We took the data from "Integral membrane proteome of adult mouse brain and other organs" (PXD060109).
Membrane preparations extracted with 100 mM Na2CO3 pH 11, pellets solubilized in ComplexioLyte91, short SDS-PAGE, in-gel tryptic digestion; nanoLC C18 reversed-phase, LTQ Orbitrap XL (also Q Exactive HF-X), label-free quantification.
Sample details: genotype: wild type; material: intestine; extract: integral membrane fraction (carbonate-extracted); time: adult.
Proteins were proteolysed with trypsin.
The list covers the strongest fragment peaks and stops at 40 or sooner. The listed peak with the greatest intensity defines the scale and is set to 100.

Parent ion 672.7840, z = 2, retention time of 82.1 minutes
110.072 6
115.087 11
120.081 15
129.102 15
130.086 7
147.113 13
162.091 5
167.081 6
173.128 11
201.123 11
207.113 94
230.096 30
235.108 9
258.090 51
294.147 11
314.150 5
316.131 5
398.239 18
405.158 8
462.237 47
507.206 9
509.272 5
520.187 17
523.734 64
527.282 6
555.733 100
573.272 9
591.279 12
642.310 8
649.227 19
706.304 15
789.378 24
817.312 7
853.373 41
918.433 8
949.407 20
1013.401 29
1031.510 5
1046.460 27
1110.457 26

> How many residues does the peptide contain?
Residues: 11.

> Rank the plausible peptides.
SFPC[Carbamidomethyl]FDEPAM[Oxidation]K
Posterior probability: 99%

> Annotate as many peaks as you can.
120.081 -> immonium F, 129.102 -> y1-H2O, 130.086 -> y1-NH3, 147.113 -> y1, 207.113 -> a2, 230.096 -> int PC[Carbamidomethyl]-CO, 235.108 -> b2, 258.090 -> int PC[Carbamidomethyl], 294.147 -> y2, 314.150 -> b3-H2O, 316.131 -> int PAM[Oxidation], 398.239 -> y4-CH4SO, 405.158 -> int FPC[Carbamidomethyl], 462.237 -> y4, 507.206 -> y8^2, 520.187 -> int PC[Carbamidomethyl]FD, 523.734 -> y9-CH4SO^2, 527.282 -> y5-CH4SO, 555.733 -> y9^2, 573.272 -> y5-H2O, 591.279 -> y5, 642.310 -> y6-CH4SO, 649.227 -> int PC[Carbamidomethyl]FDE, 706.304 -> y6, 789.378 -> y7-CH4SO, 853.373 -> y7, 949.407 -> y8-CH4SO, 1013.401 -> y8, 1046.460 -> y9-CH4SO, 1110.457 -> y9

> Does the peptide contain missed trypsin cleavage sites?
The peptide contains none.